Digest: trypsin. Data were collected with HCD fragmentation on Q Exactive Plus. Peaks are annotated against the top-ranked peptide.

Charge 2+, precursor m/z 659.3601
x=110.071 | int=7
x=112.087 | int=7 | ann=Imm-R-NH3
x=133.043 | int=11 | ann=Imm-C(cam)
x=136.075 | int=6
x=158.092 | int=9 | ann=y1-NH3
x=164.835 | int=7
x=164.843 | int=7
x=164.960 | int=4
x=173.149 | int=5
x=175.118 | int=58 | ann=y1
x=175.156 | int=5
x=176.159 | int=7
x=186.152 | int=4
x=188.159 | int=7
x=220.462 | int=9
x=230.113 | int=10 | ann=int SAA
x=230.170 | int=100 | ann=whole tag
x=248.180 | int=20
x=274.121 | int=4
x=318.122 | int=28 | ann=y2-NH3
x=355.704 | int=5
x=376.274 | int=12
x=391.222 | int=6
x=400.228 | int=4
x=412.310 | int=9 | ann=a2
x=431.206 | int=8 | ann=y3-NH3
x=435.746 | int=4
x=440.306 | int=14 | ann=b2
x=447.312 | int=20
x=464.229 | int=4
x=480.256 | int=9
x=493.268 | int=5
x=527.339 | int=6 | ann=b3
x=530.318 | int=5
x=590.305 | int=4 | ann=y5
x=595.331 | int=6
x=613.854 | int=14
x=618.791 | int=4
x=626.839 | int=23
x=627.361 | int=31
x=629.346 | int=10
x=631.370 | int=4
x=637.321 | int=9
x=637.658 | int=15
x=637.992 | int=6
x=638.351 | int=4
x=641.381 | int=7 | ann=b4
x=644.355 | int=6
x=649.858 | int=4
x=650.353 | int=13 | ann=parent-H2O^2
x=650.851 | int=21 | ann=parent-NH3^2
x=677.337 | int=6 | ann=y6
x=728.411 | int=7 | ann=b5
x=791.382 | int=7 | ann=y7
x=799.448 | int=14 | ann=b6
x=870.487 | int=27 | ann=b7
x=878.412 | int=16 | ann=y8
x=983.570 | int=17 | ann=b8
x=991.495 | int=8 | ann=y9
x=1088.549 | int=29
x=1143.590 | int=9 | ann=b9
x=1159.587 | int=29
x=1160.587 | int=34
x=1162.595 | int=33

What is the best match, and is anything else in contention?
(+229.16)-PLSNSAALC(+57.02)R (prob. 99%)

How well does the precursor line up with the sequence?
Referenced to the computed m/z of 659.3610, the error is -1.3 ppm.